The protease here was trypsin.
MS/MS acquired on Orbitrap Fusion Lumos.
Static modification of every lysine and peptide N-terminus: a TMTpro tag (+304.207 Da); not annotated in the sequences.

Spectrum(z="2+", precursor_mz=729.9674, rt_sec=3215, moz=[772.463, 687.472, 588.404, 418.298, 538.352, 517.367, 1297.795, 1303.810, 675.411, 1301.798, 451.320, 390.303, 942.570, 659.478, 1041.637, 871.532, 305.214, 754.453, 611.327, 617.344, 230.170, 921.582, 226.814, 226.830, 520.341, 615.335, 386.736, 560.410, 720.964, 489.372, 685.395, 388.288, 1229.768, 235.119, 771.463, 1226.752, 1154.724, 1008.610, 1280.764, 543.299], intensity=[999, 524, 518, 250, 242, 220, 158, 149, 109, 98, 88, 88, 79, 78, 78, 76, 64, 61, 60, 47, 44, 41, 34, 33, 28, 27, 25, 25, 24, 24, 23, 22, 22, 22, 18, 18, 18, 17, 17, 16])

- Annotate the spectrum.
  y1 +K: 451.320
y2 +S: 538.352
y3 +H: 675.411
y4 +P: 772.463
y4(2+): 386.736
y5 +V: 871.532
y6 +A: 942.570
y7 +V: 1041.637
b1 +L: 418.298
b2 +V: 517.367
b3 +A: 588.404
b4 +V: 687.472
b6 +PH: 921.582
b7 +S: 1008.610
y2-H2O: 520.341
y4-H2O: 754.453
a1: 390.303
a2: 489.372
a3: 560.410
a4: 659.478
prec-H2O(2+): 720.964
int(PH): 235.119
tag ion: 305.214

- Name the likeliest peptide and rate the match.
  LVAVPHSK
Conf.: 99%

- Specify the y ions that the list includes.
  y1, y2, y3, y4, y5, y6 and y7.